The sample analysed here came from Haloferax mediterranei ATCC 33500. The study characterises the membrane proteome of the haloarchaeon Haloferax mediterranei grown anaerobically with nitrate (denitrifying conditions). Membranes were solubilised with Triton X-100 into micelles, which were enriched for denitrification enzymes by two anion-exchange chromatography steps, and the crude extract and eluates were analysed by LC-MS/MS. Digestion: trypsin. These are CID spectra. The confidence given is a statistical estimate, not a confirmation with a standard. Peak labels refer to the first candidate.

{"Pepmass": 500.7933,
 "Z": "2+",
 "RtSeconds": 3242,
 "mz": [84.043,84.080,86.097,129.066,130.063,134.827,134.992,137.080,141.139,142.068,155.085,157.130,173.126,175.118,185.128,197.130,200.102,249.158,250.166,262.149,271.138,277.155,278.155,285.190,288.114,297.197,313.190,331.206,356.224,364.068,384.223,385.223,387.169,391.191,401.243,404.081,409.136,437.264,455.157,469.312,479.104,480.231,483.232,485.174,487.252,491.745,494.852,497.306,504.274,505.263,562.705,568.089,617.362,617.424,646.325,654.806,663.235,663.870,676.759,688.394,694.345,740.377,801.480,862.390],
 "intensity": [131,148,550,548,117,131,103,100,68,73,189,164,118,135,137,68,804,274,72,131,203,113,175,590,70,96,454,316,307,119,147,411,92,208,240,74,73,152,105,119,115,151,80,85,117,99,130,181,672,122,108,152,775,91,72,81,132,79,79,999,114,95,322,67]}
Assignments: y1 (175.118) | y2 (262.149) | y3 (391.191) | y4 (504.274) | y5 (617.362) | y6 (688.394) | y7 (801.480) | y7(2+) (401.243) | b2 (129.066) | b3 (200.102) | b4 (313.190) | b5 (384.223) | b6 (497.306) | y4-NH3 (487.252) | a4 (285.190) | a6 (469.312) | internal-AI (185.128) | imm(E-H2O) (84.043) | imm(L/I) (86.097)
Possible sequences:
  AGAIALIESR	99%
Modified residues: none | Calculated monoisotopic mass: 999.5713 Da | Intensity explained: 56% | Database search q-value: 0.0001 | From protein: Electron transfer flavoprotein alpha subunit (etfA1, I3R858) | Order taken from the database: A1-G2